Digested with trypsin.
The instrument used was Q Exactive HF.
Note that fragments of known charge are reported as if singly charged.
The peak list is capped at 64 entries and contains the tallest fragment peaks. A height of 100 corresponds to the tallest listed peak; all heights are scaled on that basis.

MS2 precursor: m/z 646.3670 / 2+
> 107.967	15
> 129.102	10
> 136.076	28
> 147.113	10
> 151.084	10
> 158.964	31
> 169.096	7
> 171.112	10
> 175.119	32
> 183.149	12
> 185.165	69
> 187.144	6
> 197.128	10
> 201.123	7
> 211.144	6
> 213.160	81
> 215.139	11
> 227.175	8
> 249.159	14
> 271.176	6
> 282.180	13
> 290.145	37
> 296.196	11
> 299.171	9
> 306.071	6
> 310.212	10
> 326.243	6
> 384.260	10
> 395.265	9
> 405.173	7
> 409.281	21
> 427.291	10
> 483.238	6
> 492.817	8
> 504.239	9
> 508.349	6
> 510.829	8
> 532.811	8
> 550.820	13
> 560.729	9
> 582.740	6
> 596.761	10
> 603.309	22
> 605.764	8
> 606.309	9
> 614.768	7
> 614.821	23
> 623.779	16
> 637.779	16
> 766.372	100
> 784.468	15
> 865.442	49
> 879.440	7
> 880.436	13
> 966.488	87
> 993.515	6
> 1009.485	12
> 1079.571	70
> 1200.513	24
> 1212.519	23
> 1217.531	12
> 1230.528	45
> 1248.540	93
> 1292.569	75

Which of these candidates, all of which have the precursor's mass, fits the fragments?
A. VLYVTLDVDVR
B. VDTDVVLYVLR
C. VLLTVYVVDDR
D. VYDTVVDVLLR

Option C.

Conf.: very high, 99%
Annotation: 136.076 = Imm-Y, 175.119 = y1, 185.165 = a2, 187.144 = int LT-CO, 197.128 = int LT-H2O, 201.123 = int TV, 213.160 = b2, 215.139 = int LT, 227.175 = int LL, 290.145 = y2, 326.243 = b3, 405.173 = y3, 409.281 = b4-H2O, 427.291 = b4, 504.239 = y4, 508.349 = b5-H2O, 603.309 = y5, 766.372 = y6, 865.442 = y7, 966.488 = y8, 1079.571 = y9